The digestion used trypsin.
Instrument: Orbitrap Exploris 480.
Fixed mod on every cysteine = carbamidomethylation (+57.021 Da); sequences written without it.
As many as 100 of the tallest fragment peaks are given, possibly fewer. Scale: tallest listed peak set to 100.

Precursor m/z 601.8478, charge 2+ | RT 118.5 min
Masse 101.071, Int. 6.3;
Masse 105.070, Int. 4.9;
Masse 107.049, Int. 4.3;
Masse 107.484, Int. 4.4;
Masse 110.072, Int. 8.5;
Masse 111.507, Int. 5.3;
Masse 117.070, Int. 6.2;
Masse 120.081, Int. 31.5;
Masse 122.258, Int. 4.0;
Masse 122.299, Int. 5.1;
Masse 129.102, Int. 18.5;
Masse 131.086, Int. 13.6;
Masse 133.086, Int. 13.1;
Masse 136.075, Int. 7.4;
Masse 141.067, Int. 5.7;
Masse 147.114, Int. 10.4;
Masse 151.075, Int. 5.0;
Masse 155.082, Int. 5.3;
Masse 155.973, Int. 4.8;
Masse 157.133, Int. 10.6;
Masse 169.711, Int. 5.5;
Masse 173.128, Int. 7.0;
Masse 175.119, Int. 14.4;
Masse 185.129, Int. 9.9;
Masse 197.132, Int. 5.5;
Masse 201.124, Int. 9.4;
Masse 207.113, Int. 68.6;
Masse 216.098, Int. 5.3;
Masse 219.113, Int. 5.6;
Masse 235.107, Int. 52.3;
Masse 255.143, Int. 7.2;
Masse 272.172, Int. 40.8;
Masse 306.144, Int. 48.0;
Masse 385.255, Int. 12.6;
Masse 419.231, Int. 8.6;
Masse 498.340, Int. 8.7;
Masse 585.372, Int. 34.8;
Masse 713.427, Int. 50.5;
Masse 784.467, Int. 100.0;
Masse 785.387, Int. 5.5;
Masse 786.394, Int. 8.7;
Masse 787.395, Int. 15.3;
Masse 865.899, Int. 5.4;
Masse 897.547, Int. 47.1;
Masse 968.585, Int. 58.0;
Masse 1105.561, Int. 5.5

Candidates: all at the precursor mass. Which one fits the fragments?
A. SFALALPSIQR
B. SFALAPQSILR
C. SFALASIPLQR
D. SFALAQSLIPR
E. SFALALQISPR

D = SFALAQSLIPR. Matched b and y ions per candidate: 8 for A, 8 for B, 8 for C, 12 for D and 9 for E.

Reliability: very high, 99%
Assigned peaks:
101.071 → imm(Q)
120.081 → imm(F)
157.133 → internal AL-CO
173.128 → internal SL-CO
175.119 → y1
185.129 → internal AL
201.124 → internal SL
207.113 → a2
216.098 → internal QS
219.113 → internal FA
235.107 → b2
255.143 → y2-NH3
272.172 → y2
306.144 → b3
385.255 → y3
419.231 → b4
498.340 → y4
585.372 → y5
713.427 → y6
784.467 → y7
897.547 → y8
968.585 → y9